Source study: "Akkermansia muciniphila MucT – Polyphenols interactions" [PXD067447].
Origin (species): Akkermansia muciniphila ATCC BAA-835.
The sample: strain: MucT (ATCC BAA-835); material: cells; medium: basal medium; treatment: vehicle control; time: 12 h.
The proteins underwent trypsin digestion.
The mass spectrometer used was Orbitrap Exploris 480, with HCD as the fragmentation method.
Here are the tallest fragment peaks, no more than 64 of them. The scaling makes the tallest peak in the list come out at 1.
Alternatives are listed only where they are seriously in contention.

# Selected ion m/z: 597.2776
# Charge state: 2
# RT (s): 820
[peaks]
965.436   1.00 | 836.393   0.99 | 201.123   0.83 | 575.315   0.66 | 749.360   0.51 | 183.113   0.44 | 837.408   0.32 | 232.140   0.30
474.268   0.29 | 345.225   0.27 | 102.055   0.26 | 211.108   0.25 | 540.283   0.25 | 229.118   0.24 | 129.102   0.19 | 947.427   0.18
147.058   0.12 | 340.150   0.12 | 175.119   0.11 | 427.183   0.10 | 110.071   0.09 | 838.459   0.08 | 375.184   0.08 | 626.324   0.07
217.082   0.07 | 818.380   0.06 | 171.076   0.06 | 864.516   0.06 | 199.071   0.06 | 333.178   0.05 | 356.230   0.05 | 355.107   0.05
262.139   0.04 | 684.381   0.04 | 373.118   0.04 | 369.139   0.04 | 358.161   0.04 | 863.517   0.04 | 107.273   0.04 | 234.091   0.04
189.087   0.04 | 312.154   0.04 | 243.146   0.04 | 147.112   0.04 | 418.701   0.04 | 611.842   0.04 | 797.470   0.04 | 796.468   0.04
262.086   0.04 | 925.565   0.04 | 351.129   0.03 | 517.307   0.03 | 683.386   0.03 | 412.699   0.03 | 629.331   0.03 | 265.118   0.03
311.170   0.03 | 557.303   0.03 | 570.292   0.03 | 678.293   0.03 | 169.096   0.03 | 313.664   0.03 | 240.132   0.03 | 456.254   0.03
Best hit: EVESC[+71.0371]TELGR (probable, 90%)
PTMs: propionamide on C5; Theoretical neutral mass: 1192.5394 Da; Precursor error: +1.0 ppm; Share of listed intensity explained: 71%; Bond coverage: 8 of 9; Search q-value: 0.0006; From protein: Adenylate kinase (adk, B2UQN1); Position in protein: 42-51; Taxon: Akkermansia muciniphila
Ions assigned: 102.055 (a1), 175.119 (y1), 189.087 (int. ES-28), 199.071 (int. ES-18), 201.123 (a2), 211.108 (b2-18), 217.082 (int. ES), 229.118 (b2), 232.140 (y2), 234.091 (int. SC[+71.0371]-28), 262.086 (int. SC[+71.0371]), 340.150 (b3-18), 345.225 (y3), 358.161 (b3), 375.184 (y6^2), 418.701 (y7^2), 427.183 (b4-18), 456.254 (y4-18), 474.268 (y4), 557.303 (y5-18), 575.315 (y5), 749.360 (y6), 818.380 (y7-18), 836.393 (y7), 947.427 (y8-18), 965.436 (y8)